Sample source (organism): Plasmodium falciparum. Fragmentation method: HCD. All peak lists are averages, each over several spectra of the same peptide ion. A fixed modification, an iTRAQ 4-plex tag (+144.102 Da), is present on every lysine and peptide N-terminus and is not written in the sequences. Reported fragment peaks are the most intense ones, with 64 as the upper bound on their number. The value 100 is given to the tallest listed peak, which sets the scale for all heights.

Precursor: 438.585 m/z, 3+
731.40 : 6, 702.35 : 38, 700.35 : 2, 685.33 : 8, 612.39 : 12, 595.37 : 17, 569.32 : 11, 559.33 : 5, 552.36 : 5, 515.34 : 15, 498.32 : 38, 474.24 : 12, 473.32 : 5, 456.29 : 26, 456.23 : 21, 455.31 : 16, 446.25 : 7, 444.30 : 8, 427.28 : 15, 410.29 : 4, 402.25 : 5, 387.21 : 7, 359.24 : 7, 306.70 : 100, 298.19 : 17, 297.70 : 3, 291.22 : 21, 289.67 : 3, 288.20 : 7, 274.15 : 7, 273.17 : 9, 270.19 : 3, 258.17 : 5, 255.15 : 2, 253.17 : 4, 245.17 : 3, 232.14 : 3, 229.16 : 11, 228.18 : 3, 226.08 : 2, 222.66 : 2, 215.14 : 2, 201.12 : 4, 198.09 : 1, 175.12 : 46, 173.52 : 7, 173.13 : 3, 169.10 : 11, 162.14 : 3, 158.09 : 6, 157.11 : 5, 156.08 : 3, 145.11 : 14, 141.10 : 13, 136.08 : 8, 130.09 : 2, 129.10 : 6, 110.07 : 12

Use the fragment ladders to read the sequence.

With m/z 438.585 and charge 3+, the precursor has a neutral mass of 1312.733 Da.

The y-ion series, read from the C-terminus, with a start of 19.018 (water plus a proton):
y1 175.12: +156.10 = R
y3 444.30: +269.18 = perhaps L/I + R (order unknown)
y4 515.34: +71.04 = A
y5 612.39: +97.05 = P
Subtract the last y ion from the whole peptide (MH+): 701.35 = an unread stretch

b series, N-terminal residue first, counted from a proton (1.007):
b1 273.17: +272.16 = Q with the terminal +144.10
b2 387.21: +114.04 = N
b3 474.24: +87.03 = S
b5 702.35: +228.11 = perhaps D + L/I, or E + V, or M + P (order unknown)

What the steps support is QNS{228.11}PA{269.18}R; they leave the rest open.

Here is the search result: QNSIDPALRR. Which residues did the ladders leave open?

ID accounts for the 228.11 gap (calc. 228.111).
LR accounts for the 269.18 gap (calc. 269.185).
Peptide mass: 1312.733 Da (calculated).

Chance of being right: 99%
Peak annotations: 141.10: int. PA-CO; 145.11: tag ion; 157.11: y1-H2O; 158.09: y1-NH3; 169.10: int. PA; 173.13: int. SI-CO; 175.12: y1; 201.12: int. SI; 222.66: y3(2+); 245.17: a1; 258.17: y4(2+); 270.19: int. LR; 273.17: b1; 298.19: y5-NH3(2+); 306.70: y5(2+); 387.21: b2; 427.28: y3-NH3; 444.30: y3; 446.25: a3; 456.23: b3-H2O; 474.24: b3; 498.32: y4-NH3; 515.34: y4; 569.32: b4-H2O; 595.37: y5-NH3; 612.39: y5; 685.33: b5-NH3; 702.35: b5